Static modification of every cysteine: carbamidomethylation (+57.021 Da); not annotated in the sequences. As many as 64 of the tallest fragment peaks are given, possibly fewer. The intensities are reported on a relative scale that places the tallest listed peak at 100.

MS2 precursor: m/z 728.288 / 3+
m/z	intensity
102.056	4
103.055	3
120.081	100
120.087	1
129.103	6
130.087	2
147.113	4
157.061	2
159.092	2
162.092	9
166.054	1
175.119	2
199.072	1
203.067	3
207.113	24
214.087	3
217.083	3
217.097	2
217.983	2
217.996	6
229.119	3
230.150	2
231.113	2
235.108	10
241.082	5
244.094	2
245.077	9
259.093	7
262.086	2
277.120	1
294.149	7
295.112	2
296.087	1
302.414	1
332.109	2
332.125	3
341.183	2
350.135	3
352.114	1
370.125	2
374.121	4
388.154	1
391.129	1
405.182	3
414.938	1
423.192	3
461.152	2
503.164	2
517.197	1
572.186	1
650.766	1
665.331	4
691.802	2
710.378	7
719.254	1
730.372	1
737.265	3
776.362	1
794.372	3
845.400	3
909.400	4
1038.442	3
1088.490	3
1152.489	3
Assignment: FSDEEEFM[+15.9949]NEDEK[+114.0429]EM[+15.9949]K
Reliability: firm
Mods: oxidation on M8, a diglycine remnant of ubiquitin on K13 and oxidation on M15 | Elemental formula: C89H131N21O39S2 | Calculated mass: 2181.8354 Da | Matched intensity: 80% | Precursor neutral mass: 2181.842 Da | Residues whose order the peaks leave open: F1-S2, F7-M8
Explained peaks: 120.081: immonium F, 207.113: a2, 235.108: b2, 245.077: internal DE, 259.093: internal EE, 294.149: y2, 129.103: y1-H2O, 241.082: internal EE-H2O, 147.113: y1, 665.331: y4, 102.056: immonium E, 374.121: internal DEE, 909.400: y6, 423.192: y3, 1152.489: y8, 217.083: internal DE-CO, 1038.442: y7, 350.135: b3, 794.372: y5, 405.182: y3-H2O, 203.067: internal SD, 737.265: b6, 332.125: b3-H2O, 845.400: y6-CH4SO, 1088.490: y8-CH4SO, 295.112: internal FM[+15.9949], 230.150: y2-CH4SO, 130.087: y1-NH3, 332.109: internal SDE, 503.164: internal DEEE, 461.152: internal SDEE, 262.086: internal M[+15.9949]N, 217.097: b2-H2O, 244.094: internal NE, 277.120: y2-NH3, 776.362: y5-H2O, 719.254: b6-H2O, 730.372: y5-CH4SO, 391.129: internal M[+15.9949]NE

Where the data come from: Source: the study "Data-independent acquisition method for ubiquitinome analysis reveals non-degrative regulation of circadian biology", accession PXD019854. Sample source (organism): Homo sapiens. Recorded for this sample: strain: U2OS; material: cells; treatment: MG132 (proteasome inhibitor); dose: 10 µM; time: 4 h; medium: DMEM with 10% fetal bovine serum; extract: diGly (K-ε-GG) antibody enrichment; fraction: pool P2. Proteolysis was carried out with trypsin. Instrument used: Q Exactive. Fragmentation used: HCD.